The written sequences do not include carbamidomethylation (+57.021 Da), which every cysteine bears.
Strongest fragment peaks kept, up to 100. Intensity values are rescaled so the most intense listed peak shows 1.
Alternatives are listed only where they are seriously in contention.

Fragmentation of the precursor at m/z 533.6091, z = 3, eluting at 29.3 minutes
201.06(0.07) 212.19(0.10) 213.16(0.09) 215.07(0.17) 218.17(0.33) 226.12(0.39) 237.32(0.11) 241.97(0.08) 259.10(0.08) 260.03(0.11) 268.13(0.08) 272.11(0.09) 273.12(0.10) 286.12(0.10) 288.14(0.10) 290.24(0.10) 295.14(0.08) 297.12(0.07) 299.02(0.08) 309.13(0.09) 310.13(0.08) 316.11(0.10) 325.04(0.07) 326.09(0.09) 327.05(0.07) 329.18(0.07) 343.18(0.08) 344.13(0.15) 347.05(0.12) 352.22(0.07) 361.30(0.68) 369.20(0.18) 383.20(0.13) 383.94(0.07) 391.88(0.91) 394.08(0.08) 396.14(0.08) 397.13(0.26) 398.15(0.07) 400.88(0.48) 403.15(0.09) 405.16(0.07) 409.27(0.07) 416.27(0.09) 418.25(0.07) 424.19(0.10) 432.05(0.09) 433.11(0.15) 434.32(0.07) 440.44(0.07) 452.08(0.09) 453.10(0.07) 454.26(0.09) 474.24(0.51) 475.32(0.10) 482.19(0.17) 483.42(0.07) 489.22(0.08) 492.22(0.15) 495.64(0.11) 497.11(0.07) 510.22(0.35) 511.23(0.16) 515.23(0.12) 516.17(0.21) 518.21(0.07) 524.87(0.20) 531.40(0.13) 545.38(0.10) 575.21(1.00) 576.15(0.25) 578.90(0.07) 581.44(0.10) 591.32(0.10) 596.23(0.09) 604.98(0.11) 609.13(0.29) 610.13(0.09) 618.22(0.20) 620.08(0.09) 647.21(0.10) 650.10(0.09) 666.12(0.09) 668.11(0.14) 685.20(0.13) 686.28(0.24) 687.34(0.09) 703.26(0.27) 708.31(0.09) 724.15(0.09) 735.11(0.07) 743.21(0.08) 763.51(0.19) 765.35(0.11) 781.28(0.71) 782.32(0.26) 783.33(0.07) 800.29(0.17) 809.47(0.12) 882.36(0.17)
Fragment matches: 215.07 is a4, 316.11 is a5, 326.09 is b5-H2O, 352.22 is y6 2+, 397.13 is b6-H2O, 398.15 is b6-H2O isotope, 400.88 is y7 2+, 474.24 is y4, 475.32 is y4 isotope, 510.22 is b7-H2O, 511.23 is b7-H2O isotope, 575.21 is y5, 576.15 is y5 isotope, 686.28 is y6-NH3, 687.34 is y6-NH3 isotope, 703.26 is y6, 781.28 is b10-H2O, 800.29 is y7
Peptide: GGAGTALVGDPQTIADR (confidence 99%)
Mods: none
Chemical formula: C66H111N21O25
Error: -0.3 ppm
Matched intensity: 32%
Bonds covered: 4 of 16
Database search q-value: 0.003
Species: Bacillus subtilis
Observed mass: 1597.805 Da

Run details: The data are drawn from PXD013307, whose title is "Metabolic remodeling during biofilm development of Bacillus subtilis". Source species: Bacillus subtilis subsp. subtilis NCIB 3610 = ATCC 6051 = DSM 10. Experimental condition: strain: NCIB 3610; material: pellicle biofilm cells; time: 32 h. Cleaved with trypsin. Fragmented by HCD. Fragment m/z values are accurate only to about 0.5.